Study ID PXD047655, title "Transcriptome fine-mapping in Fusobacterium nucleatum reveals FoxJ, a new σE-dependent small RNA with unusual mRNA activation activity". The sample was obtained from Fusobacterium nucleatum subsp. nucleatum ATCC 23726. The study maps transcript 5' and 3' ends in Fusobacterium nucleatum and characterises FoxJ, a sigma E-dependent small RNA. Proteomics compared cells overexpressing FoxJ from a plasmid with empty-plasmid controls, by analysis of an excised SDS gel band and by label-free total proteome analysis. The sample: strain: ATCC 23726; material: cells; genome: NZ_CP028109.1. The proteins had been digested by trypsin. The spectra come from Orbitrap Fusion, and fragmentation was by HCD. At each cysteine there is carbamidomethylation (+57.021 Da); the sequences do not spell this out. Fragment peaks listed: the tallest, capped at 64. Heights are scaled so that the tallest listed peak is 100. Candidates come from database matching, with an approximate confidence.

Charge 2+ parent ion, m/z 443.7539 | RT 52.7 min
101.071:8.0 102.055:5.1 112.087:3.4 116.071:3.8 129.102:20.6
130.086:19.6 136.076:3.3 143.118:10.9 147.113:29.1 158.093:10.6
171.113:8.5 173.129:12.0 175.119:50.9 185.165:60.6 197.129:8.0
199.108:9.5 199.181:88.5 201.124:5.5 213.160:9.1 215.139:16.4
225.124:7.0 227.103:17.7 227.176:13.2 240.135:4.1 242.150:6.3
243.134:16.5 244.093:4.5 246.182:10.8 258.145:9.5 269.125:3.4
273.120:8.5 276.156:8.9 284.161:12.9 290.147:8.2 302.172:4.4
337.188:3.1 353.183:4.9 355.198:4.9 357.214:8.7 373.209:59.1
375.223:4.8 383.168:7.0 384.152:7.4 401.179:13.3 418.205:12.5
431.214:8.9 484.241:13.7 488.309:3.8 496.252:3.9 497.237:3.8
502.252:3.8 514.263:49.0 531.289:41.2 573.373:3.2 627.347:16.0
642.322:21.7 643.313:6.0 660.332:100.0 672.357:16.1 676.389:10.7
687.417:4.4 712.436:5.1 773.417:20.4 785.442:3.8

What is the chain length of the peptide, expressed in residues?
It contains 7 residues.

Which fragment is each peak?
175.119: y1
290.147: y2
418.205: y3
531.289: y4
660.332: y5
773.417: y6
227.176: b2
158.093: y1-NH3
273.120: y2-NH3
401.179: y3-NH3
514.263: y4-NH3
642.322: y5-H2O
199.181: a2
215.139: int. IE-CO
225.124: int. IE-H2O
242.150: int. LQ
243.134: int. IE
244.093: int. QD
101.071: imm Q
102.055: imm E
112.087: imm R-NH3

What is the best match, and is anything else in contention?
LIELQDR (prob. 0.99)
Probably mixed in: VLGIEPEK/2 at m/z 442.76, with y1 147.113, b2 213.160, y2 276.156, y3 373.209, y4 502.252, y6 672.357, y7 785.442